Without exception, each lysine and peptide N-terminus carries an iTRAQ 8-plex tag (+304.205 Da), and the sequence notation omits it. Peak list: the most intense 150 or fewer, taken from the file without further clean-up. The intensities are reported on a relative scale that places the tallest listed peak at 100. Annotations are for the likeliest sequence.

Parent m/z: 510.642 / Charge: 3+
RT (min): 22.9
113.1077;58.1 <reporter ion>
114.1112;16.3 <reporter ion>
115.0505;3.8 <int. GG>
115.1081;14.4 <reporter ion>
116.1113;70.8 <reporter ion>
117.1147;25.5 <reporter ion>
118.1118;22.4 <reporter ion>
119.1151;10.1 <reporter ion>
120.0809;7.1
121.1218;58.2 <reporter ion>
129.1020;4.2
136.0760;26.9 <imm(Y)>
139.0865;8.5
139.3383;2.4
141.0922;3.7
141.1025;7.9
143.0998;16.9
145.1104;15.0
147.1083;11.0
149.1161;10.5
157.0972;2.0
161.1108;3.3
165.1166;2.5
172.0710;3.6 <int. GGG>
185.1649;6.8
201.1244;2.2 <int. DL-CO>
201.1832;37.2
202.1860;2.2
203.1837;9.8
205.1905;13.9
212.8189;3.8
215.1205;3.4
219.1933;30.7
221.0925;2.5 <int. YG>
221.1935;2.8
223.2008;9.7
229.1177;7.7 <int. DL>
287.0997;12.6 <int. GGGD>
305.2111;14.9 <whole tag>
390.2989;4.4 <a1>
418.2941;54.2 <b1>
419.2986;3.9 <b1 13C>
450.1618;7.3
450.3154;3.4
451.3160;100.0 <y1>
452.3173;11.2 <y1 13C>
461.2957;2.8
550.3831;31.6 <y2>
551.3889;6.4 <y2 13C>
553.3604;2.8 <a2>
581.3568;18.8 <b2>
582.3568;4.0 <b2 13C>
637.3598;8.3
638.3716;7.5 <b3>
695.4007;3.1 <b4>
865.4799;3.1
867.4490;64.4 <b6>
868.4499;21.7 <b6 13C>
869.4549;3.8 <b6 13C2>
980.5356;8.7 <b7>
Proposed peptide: LYGGGDLVK
Reliability: 0.99
PTMs: only the fixed ones
Chemical formula: C56[13C]14H116N16[15N]2O19
Calculated monoisotopic mass: 1528.9075 Da
Bonds covered: 7 of 8
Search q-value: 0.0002
Source protein: ATP synthase-coupling factor 6, mitochondrial (A0A3Q1G577)
Residues: 83-91
Species: Acanthochromis polyacanthus

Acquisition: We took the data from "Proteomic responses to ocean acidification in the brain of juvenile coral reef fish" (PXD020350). Source species: Acanthochromis polyacanthus. Digested with trypsin. MS used: Q Exactive HF.